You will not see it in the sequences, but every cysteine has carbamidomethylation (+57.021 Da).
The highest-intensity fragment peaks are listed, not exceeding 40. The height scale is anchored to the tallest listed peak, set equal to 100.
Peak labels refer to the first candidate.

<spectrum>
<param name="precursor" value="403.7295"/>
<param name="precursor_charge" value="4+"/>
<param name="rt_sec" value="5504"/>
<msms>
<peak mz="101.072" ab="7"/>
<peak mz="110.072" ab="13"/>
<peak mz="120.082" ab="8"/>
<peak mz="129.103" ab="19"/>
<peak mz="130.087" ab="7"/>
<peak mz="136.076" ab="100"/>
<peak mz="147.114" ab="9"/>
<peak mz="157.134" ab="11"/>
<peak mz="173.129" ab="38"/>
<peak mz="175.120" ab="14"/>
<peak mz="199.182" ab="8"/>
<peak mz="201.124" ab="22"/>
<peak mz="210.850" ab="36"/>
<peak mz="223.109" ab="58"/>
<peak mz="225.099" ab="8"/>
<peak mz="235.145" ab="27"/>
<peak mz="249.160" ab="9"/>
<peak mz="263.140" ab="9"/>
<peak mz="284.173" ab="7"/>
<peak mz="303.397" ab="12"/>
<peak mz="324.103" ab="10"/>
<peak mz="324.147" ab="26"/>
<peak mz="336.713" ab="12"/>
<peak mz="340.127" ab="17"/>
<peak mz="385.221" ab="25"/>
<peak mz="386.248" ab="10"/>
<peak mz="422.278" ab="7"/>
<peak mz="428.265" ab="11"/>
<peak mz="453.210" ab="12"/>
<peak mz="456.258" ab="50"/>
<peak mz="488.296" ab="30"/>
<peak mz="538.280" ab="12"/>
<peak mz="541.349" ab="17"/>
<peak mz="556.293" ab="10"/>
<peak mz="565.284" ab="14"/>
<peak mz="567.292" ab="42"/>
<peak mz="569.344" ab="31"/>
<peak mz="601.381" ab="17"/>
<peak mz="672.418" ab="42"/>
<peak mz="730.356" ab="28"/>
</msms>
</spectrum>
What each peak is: y1 147.11 | y2 284.17 | y5 567.29 | y6 730.36 | b3 385.22 | b4 456.26 | b5 569.34 | y1-H2O 129.10 | y1-NH3 130.09 | y4-NH3 453.21 | b2-NH3++ 120.08 | a4 428.27 | a5 541.35 | immonium H 110.07 | immonium Y 136.08
Top hit: RVEAILSIYPEGHK [near certain, 99%]
Molecular formula: C73H118N20O21 | Monoisotopic mass: 1610.8780 Da | Mass error: +6.7 ppm | Bond coverage: 7 of 13 | Taxon: Drosophila melanogaster | Neutral mass: 1610.889 Da | Residues whose order the peaks leave open: R1-E3, L6-I8, P10-G12

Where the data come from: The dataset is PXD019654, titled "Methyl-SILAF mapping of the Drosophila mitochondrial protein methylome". The biological source of the sample is Drosophila melanogaster. Enzymatic digestion was performed using trypsin. Precursors were fragmented using HCD.